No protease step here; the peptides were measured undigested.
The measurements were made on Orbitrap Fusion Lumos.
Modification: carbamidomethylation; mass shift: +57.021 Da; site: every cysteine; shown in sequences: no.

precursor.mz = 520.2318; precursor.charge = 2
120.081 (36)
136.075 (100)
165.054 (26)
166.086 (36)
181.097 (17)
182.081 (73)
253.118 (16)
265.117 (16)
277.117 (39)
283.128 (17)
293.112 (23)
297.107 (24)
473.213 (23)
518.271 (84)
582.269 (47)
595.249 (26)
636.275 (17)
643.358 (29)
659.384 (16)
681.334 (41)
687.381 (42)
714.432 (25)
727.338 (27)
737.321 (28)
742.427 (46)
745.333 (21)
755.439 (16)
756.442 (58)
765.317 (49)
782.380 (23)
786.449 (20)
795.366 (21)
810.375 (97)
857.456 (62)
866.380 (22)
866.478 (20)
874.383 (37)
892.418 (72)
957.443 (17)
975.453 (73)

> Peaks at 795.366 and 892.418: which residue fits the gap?
Difference 97.052, in line with proline (P) (residue mass 97.053).

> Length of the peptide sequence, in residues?
The peptide is 8 residues long.

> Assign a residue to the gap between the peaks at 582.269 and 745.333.
Gap of 163.064 observed, consistent with residue mass 163.063 for tyrosine (Y).

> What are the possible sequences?
M[+15.9949]PTVHYEF, 0.99

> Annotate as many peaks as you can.
166.086 [y1 +F]; 595.249 [y4 +HYE]; 795.366 [y6 +TV]; 892.418 [y7 +P]; 582.269 [b5]; 745.333 [b6 +Y]; 874.383 [b7 +E]; 277.117 [y2-H2O]; 181.097 [b2-CH4SO]; 518.271 [b5-CH4SO]; 681.334 [b6-CH4SO]; 810.375 [b7-CH4SO]; 727.338 [PTVHYE internal]; 120.081 [immonium F]; 136.075 [immonium Y]

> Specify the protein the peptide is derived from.
Actin-like protein 6A (ACTL6A, O96019, Homo sapiens), residues 282 to 289.

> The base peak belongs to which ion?
The ion observed at m/z 136.075 is immonium Y. It represents the immonium ion of tyrosine.